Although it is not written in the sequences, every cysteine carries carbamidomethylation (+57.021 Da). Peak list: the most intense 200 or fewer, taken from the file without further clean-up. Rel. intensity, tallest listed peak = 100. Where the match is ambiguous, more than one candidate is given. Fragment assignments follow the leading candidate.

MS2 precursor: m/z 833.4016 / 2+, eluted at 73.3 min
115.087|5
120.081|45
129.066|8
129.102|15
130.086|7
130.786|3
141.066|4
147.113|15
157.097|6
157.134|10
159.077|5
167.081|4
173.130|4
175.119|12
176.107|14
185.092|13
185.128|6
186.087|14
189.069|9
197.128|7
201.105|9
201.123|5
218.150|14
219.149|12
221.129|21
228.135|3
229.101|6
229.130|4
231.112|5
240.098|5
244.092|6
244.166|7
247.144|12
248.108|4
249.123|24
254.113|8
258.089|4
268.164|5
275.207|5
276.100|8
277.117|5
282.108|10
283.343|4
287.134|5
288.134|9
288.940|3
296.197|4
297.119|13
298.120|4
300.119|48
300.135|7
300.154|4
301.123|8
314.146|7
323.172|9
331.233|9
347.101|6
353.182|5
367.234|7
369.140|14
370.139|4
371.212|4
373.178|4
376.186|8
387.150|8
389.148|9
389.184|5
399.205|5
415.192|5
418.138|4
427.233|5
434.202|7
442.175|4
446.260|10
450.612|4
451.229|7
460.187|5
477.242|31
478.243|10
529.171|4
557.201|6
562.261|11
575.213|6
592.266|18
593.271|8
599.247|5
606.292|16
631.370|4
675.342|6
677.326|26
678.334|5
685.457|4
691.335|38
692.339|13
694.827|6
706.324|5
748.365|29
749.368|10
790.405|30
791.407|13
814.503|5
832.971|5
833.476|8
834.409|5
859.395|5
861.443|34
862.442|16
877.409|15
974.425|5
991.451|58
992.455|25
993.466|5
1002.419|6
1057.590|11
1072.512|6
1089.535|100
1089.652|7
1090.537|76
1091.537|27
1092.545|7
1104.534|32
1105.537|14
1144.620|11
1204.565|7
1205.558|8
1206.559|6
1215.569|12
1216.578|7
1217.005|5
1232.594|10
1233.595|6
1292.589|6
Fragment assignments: 147.113 [y(1) +K] | 218.150 [y(2) +A] | 331.233 [y(3) +L] | 446.260 [y(4) +D] | 606.292 [y(5) +C] | 677.326 [y(6) +A] | 748.365 [y(7) +A] | 877.409 [y(8) +E] | 991.451 [y(9) +N] | 1104.534 [y(10) +I] | 1232.594 [y(11) +Q] | 249.123 [b(2) +FT] | 434.202 [b(4) +GQ] | 562.261 [b(5) +Q] | 675.342 [b(6) +I] | 129.102 [y(1)-H2O] | 130.086 [y(1)-NH3] | 201.123 [y(2)-NH3] | 859.395 [y(8)-H2O] | 974.425 [y(9)-NH3] | 1215.569 [y(11)-NH3] | 231.112 [b(2)-H2O] | 288.134 [b(3)-H2O] | 221.129 [a(2)] | 287.134 [TGQ internal] | 300.154 [DLA internal] | 314.146 [GQQ internal] | 347.101 [ACD internal] | 389.148 [CDL internal] | 415.192 [TGQQ internal] | 418.138 [AACD internal] | 427.233 [GQQI internal] | 120.081 [imm F] | 678.334 [y(6) 13C] | 749.368 [y(7) 13C] | 992.455 [y(9) 13C] | 993.466 [y(9) 13C2] | 1105.537 [y(10) 13C] | 1216.578 [y(11)-NH3 13C] | 1233.595 [y(11) 13C]
Likeliest peptide: FTGQQINEAACDLAK
Match confidence: very strong
Modifications: only the fixed ones | Elemental formula: C70H112N20O25S | Precursor error: +3.5 ppm | Intensity explained: 35%
Probably co-isolated: MGSPSDPMAVVDSNTR, 2+, precursor 832.37. Ions: 175.119 [y(1)] | 189.069 [b(2)] | 276.100 [b(3)] | 460.187 [b(5)] | 477.242 [y(4)] | 575.213 [b(6)] | 592.266 [y(5)] | 691.335 [y(6)] | 790.405 [y(7)] | 861.443 [y(8)] | 1089.535 [y(10)] | 1204.565 [y(11)]

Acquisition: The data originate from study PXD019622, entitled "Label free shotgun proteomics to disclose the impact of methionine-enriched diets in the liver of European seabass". The sample comes from Dicentrarchus labrax. Recorded for this sample: material: liver; time: 85 days of feeding. Proteolysis was carried out with trypsin. The measurements were made on Q Exactive.